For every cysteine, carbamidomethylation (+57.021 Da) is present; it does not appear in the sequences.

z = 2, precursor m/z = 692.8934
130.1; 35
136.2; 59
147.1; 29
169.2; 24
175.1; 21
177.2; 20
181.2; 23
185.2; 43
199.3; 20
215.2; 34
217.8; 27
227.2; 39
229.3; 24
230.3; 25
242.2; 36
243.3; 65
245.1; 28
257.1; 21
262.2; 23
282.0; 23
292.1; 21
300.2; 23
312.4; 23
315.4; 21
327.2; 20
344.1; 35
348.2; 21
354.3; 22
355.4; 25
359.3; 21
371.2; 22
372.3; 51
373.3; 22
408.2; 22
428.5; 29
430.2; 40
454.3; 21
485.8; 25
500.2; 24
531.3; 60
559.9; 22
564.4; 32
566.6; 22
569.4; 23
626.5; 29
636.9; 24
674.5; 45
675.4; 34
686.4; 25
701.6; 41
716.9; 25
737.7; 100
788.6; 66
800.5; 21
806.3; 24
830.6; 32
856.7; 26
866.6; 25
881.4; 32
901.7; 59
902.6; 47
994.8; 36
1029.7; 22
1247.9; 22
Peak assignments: 175.1 [y1 +R] | 430.2 [y4 +PSA] | 531.3 [y5 +T] | 701.6 [y7 +GI] | 788.6 [y8 +S] | 901.7 [y9 +L] | 1029.7 [y10 +Q] | 243.3 [b2 +EL] | 229.3 [y2-NH3] | 626.5 [y6-H2O] | 215.2 [a2] | 569.4 [a5]
Match: ELLQLSGITPSAR (very strong, 99%)
Modifications: none
Calculated mass: 1383.7722 Da
Mass error: +0.0 ppm
Cleavages seen: 8 of 12
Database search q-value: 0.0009
Taxon: Deinococcus radiodurans
Residues the ladder does not order: E1-L2, G7-I8, P10-A12

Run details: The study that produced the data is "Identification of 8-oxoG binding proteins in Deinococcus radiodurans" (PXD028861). Material from Deinococcus radiodurans R1 = ATCC 13939 = DSM 20539 was analysed. Sample details: strain: R1 (ATCC 13939); material: whole-cell lysate; genotype: wild type; treatment: 8-oxoG-modified RNA bait; medium: TGY; time: harvested at OD600 0.8; extract: RNA affinity pull-down eluate. The enzyme used for digestion was trypsin. Fragmentation was carried out by HCD. MS2 resolution: low (0.5 m/z tolerance).